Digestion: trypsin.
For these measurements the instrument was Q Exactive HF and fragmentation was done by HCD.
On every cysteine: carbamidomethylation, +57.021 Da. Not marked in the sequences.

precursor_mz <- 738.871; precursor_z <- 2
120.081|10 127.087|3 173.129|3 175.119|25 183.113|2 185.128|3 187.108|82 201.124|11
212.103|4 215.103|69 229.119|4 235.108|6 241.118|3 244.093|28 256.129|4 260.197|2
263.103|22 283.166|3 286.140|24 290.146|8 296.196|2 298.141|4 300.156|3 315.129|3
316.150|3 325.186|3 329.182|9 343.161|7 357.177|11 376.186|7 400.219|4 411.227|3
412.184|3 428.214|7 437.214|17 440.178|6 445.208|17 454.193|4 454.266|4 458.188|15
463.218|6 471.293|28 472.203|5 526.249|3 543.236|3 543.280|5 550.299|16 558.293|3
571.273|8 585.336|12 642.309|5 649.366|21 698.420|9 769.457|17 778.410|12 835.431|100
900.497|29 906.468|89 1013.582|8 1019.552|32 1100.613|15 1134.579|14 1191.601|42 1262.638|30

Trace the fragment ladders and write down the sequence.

Precursor m/z = 738.871, charge = 2+, neutral mass = 1475.727 Da.

The y series is read from the C-terminus and starts from water plus a proton (19.018):
y1 175.119: +156.101 = R
y2 290.146: +115.027 = D
y3 437.214: +147.068 = F
y4 550.299: +113.085 = L/I
y5 649.366: +99.067 = V
y6 778.410: +129.044 = E
y7 835.431: +57.021 = G
y8 906.468: +71.037 = A
y9 1019.552: +113.084 = L/I
y10 1134.579: +115.027 = D
y11 1191.601: +57.022 = G
y12 1262.638: +71.037 = A
What is left from the last y ion to MH+: 214.10 = a gap (could be D + V, in either order)

For the b series, read from the N-terminus and start from a proton (1.007):
b2 215.103: +214.096 = a gap (could be D + V, in either order)
b3 286.140: +71.037 = A
b4 343.161: +57.021 = G
b5 458.188: +115.027 = D
b6 571.273: +113.085 = L/I
b7 642.309: +71.036 = A

These steps get as far as [214.096]AGDLAGEVLFDR, leaving the gaps open. Each L may be isoleucine.

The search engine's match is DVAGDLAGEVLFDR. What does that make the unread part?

DV weighs 214.095, for the gap of 214.096.
Calculated mass 1475.726 Da; observed 1475.727 Da.

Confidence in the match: 99%
Peaks accounted for: 120.081: imm(F) | 175.119: y1 | 185.128: int(LA) | 187.108: a2 | 201.124: int(DL-28) | 215.103: b2 | 229.119: int(DL) | 244.093: int(AGD) | 286.140: b3 | 290.146: y2 | 300.156: int(DLA) | 343.161: b4 | 357.177: int(AGDL) | 437.214: y3 | 440.178: b5-18 | 458.188: b5 | 543.280: a6 | 550.299: y4 | 571.273: b6 | 642.309: b7 | 649.366: y5 | 778.410: y6 | 835.431: y7 | 906.468: y8 | 1019.552: y9 | 1134.579: y10 | 1191.601: y11 | 1262.638: y12
Apparently also in the isolation window: FDISIMALNPNLK [z=2] - 260.197: y2 | 263.103: b2 | 376.186: b3 | 463.218: b4 | 471.293: y4 | 585.336: y5 | 698.420: y6 | 769.457: y7 | 900.497: y8 | 1013.582: y9 | 1100.613: y10